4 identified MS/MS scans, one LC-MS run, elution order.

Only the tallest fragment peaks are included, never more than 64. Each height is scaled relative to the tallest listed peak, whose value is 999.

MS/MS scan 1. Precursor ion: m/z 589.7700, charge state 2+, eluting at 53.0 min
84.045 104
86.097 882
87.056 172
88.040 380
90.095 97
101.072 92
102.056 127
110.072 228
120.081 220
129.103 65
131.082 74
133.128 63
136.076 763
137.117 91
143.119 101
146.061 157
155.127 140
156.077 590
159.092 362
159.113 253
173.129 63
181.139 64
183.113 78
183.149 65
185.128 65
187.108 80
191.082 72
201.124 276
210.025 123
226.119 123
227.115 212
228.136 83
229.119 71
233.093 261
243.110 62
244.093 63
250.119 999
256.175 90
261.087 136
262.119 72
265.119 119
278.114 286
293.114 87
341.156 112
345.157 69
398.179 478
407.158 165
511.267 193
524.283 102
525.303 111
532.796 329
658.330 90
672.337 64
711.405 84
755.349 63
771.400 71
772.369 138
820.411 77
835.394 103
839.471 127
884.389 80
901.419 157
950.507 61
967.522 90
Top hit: NYENFIGNAH
P(correct): 0.99
Elemental formula: C52H71N15O17
Error: +8.7 ppm
Protein's organism: Homo sapiens
Peaks accounted for:
84.045 104 imm(E-H2O)
86.097 882 imm(L/I)
87.056 172 a1
88.040 380 none
90.095 97 none
101.072 92 none
102.056 127 imm(E)
110.072 228 imm(H)
120.081 220 imm(F)
129.103 65 none
131.082 74 none
133.128 63 none
136.076 763 imm(Y)
137.117 91 none
143.119 101 none
146.061 157 none
155.127 140 none
156.077 590 y1
159.092 362 none
159.113 253 none
173.129 63 none
181.139 64 none
183.113 78 none
183.149 65 none
185.128 65 none
187.108 80 none
191.082 72 none
201.124 276 none
210.025 123 none
226.119 123 none
227.115 212 y2
228.136 83 none
229.119 71 none
233.093 261 none
243.110 62 internal GNA
244.093 63 internal EN
250.119 999 a2
256.175 90 none
261.087 136 b2-NH3
262.119 72 internal NF
265.119 119 internal YE-CO
278.114 286 b2
293.114 87 internal YE
341.156 112 y3
345.157 69 none
398.179 478 y4
407.158 165 b3
511.267 193 y5
524.283 102 none
525.303 111 none
532.796 329 none
658.330 90 y6
672.337 64 none
711.405 84 none
755.349 63 y7-NH3
771.400 71 none
772.369 138 y7
820.411 77 none
835.394 103 none
839.471 127 none
884.389 80 y8-NH3
901.419 157 y8
950.507 61 none
967.522 90 none

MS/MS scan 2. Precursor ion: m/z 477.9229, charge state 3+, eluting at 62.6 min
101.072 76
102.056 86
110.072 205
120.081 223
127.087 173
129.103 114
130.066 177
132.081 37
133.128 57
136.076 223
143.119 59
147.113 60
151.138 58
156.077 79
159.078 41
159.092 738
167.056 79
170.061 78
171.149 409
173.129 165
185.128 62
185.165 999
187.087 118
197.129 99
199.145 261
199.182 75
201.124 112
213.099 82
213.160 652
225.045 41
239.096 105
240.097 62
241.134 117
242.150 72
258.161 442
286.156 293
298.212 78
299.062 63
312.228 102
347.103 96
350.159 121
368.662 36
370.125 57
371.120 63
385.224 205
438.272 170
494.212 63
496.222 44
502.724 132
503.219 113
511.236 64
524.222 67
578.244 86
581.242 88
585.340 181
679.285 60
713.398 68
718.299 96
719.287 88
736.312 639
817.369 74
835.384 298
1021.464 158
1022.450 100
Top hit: IVVVWVGTNNHGH
P(correct): 0.99
Elemental formula: C65H98N20O17
Error: +3.5 ppm
Protein's organism: Homo sapiens
Peaks accounted for:
101.072 76 none
102.056 86 none
110.072 205 imm(H)
120.081 223 none
127.087 173 none
129.103 114 none
130.066 177 none
132.081 37 none
133.128 57 none
136.076 223 none
143.119 59 none
147.113 60 none
151.138 58 none
156.077 79 y1
159.078 41 internal GT
159.092 738 imm(W)
167.056 79 none
170.061 78 none
171.149 409 internal VV-CO
173.129 165 none
185.128 62 none
185.165 999 a2
187.087 118 none
197.129 99 none
199.145 261 internal VV
199.182 75 none
201.124 112 none
213.099 82 y2
213.160 652 b2
225.045 41 none
239.096 105 none
240.097 62 none
241.134 117 none
242.150 72 none
258.161 442 internal VW-CO
286.156 293 internal VW
298.212 78 internal VVV
299.062 63 none
312.228 102 b3
347.103 96 none
350.159 121 y3
368.662 36 y7++
370.125 57 none
371.120 63 none
385.224 205 internal VVW
438.272 170 none
494.212 63 none
496.222 44 none
502.724 132 y9-NH3++
503.219 113 none
511.236 64 y9++
524.222 67 none
578.244 86 y5
581.242 88 none
585.340 181 none
679.285 60 y6
713.398 68 none
718.299 96 y7-H2O
719.287 88 y7-NH3
736.312 639 y7
817.369 74 y8-H2O
835.384 298 y8
1021.464 158 y9
1022.450 100 none

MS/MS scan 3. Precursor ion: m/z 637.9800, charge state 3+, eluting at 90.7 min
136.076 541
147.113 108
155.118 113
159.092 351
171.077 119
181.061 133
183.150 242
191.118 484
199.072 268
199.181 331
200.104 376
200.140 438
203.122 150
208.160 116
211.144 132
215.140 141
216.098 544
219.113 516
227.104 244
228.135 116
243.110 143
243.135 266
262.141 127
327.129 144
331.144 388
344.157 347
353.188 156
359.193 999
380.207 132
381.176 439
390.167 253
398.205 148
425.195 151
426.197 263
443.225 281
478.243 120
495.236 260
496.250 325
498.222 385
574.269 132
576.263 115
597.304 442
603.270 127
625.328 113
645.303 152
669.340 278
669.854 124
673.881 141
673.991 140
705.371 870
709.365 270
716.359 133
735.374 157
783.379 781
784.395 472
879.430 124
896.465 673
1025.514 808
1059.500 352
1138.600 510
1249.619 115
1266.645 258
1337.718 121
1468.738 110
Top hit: TNQVMAQIELWTHPDK picked at isotope +1
P(correct): 0.85
Elemental formula: C84H131N23O26S
Protein's organism: Homo sapiens
Peaks accounted for:
136.076 541 none
147.113 108 y1
155.118 113 none
159.092 351 imm(W)
171.077 119 none
181.061 133 none
183.150 242 none
191.118 484 none
199.072 268 b2-NH3
199.181 331 none
200.104 376 internal AQ
200.140 438 internal QV-CO
203.122 150 none
208.160 116 none
211.144 132 none
215.140 141 internal IE-CO
216.098 544 b2
219.113 516 none
227.104 244 none
228.135 116 internal QV
243.110 143 internal NQ
243.135 266 internal IE
262.141 127 y2
327.129 144 b3-NH3
331.144 388 internal MAQ
344.157 347 b3
353.188 156 none
359.193 999 y3
380.207 132 none
381.176 439 none
390.167 253 none
398.205 148 none
425.195 151 internal WTH
426.197 263 b4-NH3
443.225 281 b4
478.243 120 y4-H2O
495.236 260 none
496.250 325 y4
498.222 385 none
574.269 132 b5
576.263 115 none
597.304 442 y5
603.270 127 none
625.328 113 none
645.303 152 b6
669.340 278 y11++
669.854 124 none
673.881 141 none
673.991 140 none
705.371 870 none
709.365 270 none
716.359 133 none
735.374 157 none
783.379 781 y6
784.395 472 y13++
879.430 124 y7-NH3
896.465 673 y7
1025.514 808 y8
1059.500 352 none
1138.600 510 y9
1249.619 115 y10-NH3
1266.645 258 y10
1337.718 121 none
1468.738 110 y12

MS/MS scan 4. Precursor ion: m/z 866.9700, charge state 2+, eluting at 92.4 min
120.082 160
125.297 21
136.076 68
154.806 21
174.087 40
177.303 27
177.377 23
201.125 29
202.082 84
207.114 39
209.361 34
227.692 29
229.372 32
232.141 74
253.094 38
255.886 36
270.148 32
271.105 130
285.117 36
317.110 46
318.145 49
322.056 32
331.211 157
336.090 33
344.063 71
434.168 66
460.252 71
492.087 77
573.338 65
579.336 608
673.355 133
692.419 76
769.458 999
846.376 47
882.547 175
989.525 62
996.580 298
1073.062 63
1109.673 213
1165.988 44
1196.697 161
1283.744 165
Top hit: FSTNSSLNLPVLEVGR
P(correct): 0.99
Elemental formula: C76H125N21O25
Error: +5.7 ppm
Protein's organism: Homo sapiens
Peaks accounted for:
120.082 160 imm(F)
125.297 21 none
136.076 68 none
154.806 21 none
174.087 40 internal NS-CO
177.303 27 none
177.377 23 none
201.125 29 internal SL
202.082 84 internal NS
207.114 39 a2
209.361 34 none
227.692 29 none
229.372 32 none
232.141 74 y2
253.094 38 none
255.886 36 none
270.148 32 none
271.105 130 none
285.117 36 none
317.110 46 none
318.145 49 b3-H2O
322.056 32 none
331.211 157 y3
336.090 33 none
344.063 71 none
434.168 66 none
460.252 71 y4
492.087 77 none
573.338 65 y5
579.336 608 none
673.355 133 none
692.419 76 none
769.458 999 y7
846.376 47 none
882.547 175 y8
989.525 62 none
996.580 298 y9
1073.062 63 none
1109.673 213 y10
1165.988 44 none
1196.697 161 y11
1283.744 165 y12

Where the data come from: Derived from Homo sapiens. For these spectra the fragmentation method was HCD.